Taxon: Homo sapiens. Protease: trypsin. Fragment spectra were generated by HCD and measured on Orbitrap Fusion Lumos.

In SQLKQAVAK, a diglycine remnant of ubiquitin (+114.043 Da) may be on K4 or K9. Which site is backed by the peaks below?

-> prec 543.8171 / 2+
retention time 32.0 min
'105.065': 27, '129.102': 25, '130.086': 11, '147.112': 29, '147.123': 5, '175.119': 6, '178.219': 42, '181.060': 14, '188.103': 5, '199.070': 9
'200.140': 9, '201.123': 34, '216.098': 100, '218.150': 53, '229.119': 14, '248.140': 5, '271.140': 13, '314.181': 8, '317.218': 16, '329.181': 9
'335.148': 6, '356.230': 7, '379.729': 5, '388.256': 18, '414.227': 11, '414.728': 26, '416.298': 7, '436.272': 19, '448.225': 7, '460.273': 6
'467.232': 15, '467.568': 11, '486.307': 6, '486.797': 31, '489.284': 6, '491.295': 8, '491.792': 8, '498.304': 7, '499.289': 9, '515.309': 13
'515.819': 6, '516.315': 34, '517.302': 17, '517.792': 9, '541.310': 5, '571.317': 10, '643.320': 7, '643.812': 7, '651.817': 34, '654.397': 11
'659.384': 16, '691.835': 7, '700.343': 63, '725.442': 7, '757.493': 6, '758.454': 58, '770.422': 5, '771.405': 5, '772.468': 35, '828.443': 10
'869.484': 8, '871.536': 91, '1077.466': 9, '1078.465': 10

K4 fits y1 at 147.112, y2 at 218.150 and y5 at 516.315; the alternative, K9, fails to. K4 carries the modification: SQLK(gg)QAVAK.

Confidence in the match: 0.99
Annotation: 129.102 y1-H2O; 130.086 y1-NH3; 147.112 y1; 188.103 a2; 199.070 b2-NH3; 200.140 y2-H2O; 201.123 y2-NH3; 216.098 b2; 218.150 y2; 317.218 y3; 329.181 b3; 356.230 internal LK(gg); 379.729 y6²⁺; 388.256 y4; 436.272 y7²⁺; 491.792 y8-NH3²⁺; 499.289 y5-NH3; 516.315 y5; 541.310 internal K(gg)QAV; 571.317 b4; 758.454 y6; 770.422 b6; 869.484 b7; 871.536 y7